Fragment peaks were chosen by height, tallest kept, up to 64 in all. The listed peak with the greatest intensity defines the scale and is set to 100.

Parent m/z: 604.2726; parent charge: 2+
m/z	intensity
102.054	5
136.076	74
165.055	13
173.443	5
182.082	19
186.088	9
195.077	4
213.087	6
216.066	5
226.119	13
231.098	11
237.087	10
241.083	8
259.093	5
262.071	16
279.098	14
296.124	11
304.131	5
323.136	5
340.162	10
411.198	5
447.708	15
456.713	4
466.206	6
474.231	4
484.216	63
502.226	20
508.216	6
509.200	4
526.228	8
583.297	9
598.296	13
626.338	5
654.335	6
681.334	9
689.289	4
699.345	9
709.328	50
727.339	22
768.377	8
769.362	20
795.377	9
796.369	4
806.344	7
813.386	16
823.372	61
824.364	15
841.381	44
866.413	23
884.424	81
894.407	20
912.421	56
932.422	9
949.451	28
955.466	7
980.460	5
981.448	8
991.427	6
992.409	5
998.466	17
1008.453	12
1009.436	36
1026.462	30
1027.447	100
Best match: EESRPQNANY - 99%
PTMs: none
Monoisotopic mass: 1206.5265 Da
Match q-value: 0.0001
Protein match: Transcription intermediary factor 1-alpha (TRIM24, O15164)
Observed mass: 1206.531 Da
Annotation: 884.42: a8, 136.08: immonium Y, 484.22: b4-18, 823.37: b7-18, 912.42: b8, 709.33: b6-18, 841.38: b7, 1009.44: b9-17, 1026.46: b9, 949.45: y8, 727.34: b6, 894.41: b8-18, 502.23: b4, 182.08: y1, 998.47: a9, 813.39: a7, 447.71: b8-18^2, 279.10: y2-17, 226.12: int. PQ, 1008.45: b9-18, 231.10: a2, 296.12: y2, 340.16: int. PQN, 932.42: y8-17, 186.09: int. NA, 699.35: a6, 241.08: b2-18, 411.20: int. PQNA, 259.09: b2, 102.05: a1, 474.23: a4, 456.71: b8^2, 689.29: y6-17

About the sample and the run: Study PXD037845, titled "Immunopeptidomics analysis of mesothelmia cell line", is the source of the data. This one is from Homo sapiens. Digestion enzyme: none used. Note that the instrument was Orbitrap Fusion.